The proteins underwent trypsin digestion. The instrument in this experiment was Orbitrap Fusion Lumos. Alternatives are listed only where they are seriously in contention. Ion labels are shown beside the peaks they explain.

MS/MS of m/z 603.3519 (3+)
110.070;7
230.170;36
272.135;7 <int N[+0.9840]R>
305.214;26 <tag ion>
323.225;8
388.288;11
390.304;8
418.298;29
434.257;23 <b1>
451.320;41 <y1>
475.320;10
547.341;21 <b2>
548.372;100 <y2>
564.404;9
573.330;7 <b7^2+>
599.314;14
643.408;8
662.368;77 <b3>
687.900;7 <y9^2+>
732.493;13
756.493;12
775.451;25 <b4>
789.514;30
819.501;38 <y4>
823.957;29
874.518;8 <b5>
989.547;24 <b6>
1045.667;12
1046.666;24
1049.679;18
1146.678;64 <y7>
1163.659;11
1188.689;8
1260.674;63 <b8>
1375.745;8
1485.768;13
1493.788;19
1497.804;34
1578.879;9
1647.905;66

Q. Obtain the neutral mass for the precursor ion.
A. In daltons, 1807.034, from (m/z − 1.00728) × 3.

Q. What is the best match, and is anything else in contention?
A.
1. [+304.2071]-EIDLVN[+0.9840]RDPK[+304.2071]	0.99